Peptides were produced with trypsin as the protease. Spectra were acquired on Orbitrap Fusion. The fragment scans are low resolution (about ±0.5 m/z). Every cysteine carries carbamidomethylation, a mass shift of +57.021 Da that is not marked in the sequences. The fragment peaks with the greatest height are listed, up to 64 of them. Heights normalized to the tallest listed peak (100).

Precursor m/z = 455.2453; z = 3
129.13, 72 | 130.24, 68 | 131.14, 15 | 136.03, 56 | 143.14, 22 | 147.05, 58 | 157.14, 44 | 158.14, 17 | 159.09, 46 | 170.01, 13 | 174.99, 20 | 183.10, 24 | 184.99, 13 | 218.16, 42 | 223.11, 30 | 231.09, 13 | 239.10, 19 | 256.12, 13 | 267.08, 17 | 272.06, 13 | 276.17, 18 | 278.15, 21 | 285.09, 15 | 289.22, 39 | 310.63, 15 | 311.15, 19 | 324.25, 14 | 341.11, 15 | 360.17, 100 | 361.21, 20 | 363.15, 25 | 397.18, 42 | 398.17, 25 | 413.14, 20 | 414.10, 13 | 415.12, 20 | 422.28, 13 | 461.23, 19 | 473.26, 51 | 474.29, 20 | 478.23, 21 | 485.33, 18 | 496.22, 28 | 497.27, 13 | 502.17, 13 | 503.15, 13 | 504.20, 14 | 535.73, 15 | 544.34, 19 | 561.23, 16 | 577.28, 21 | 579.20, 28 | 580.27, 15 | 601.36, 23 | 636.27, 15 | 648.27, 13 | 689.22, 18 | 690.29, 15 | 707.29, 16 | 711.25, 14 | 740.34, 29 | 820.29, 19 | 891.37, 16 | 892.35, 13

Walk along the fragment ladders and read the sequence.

The precursor ion (m/z 455.2453, charge 3+) has a neutral mass of 1362.714 Da.

Start at 19.018 (water plus a proton) and follow the y series from the C-terminus:
y1 147.05: +128.03 = K/Q
y2 218.16: +71.11 = A
y3 289.22: +71.06 = A
y4 360.17: +70.95 = A
y5 473.26: +113.09 = L/I
y6 544.34: +71.08 = A
y7 601.36: +57.02 = G
Delta mass, final y ion to intact peptide (MH+): 762.36 = residues left unassigned

b ions in order from the N-terminus, measured from a proton (1.007):
b ion 485.33: +484.32 = residues left unassigned
b ion 648.27: +162.94 = Y
b ion 820.29: +172.02 = a gap consistent with A + T, or D + G
b ion 891.37: +71.08 = A

Across the two ladders, b 648.27 to the complement of y 601.36: 115.10 = D

Together the steps give [gap 484.32]YDGALAAA(K/Q), with each open stretch written as its mass. L is written for L/I.

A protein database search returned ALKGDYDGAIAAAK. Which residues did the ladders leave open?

ALKGD weighs 484.265, for the gap of 484.32.
Peptide mass: 1362.714 Da (calculated).

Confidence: confident
Explained peaks:
mz,ion
129.13,y1-H2O
136.03,imm(Y)
147.05,y1
157.14,a2
218.16,y2
289.22,y3
360.17,y4
361.21,y4 isotope
473.26,y5
474.29,y5 isotope
485.33,b5
544.34,y6
601.36,y7
648.27,b6
820.29,b8
891.37,b9